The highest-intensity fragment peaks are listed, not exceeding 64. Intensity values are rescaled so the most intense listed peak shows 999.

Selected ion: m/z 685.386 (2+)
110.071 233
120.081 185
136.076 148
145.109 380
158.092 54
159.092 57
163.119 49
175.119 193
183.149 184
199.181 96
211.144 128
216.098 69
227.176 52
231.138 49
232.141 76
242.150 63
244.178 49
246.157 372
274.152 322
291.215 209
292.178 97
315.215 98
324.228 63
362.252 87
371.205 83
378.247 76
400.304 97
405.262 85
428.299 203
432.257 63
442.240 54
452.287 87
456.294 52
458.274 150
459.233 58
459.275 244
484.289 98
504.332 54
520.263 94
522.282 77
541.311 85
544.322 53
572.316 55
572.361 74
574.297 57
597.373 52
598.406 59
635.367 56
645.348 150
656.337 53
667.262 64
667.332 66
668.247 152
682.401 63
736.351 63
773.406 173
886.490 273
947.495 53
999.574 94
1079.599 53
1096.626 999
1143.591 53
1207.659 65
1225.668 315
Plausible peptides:
#1 (+144.10)-EPILQWNLGR, 0.99
Modified residues: an iTRAQ 4-plex tag on the N-terminus; Chemical formula: C60[13C]3H100N17[15N]O16; Theoretical neutral mass: 1368.7636 Da; Explained intensity: 53%; Bond coverage: 7 of 9; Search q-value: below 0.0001; Source protein: Cation channel sperm-associated auxiliary subunit beta (Catsperb, A2RTF1); Residues: 156-165; Species: Mus musculus; Neutral mass: 1368.757 Da; Residues whose order the peaks leave open: W6-L8
Explained peaks:
- 175.12: y1
- 232.14: y2
- 645.35: y5
- 773.41: y6
- 886.49: y7
- 999.57: y8
- 1096.63: y9
- 274.15: b1
- 371.21: b2
- 484.29: b3
- 597.37: b4
- 158.09: y1-NH3
- 442.24: y4-NH3
- 1079.60: y9-NH3
- 246.16: a1
- 456.29: a3
- 183.15: internal-PI-CO
- 199.18: internal-IL-CO
- 211.14: internal-PI
- 227.18: internal-IL
- 242.15: internal-LQ
- 324.23: internal-PIL
- 452.29: internal-PILQ
- 541.31: internal-ILQW
- 159.09: immonium W
- 145.11: intact tag

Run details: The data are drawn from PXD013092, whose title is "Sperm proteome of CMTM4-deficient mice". Sample organism: Mus musculus. Sample details: material: sperm; itraq mix: Cmtm4 knockout and wild type. Peptides were produced with trypsin as the protease. Acquired on Q Exactive.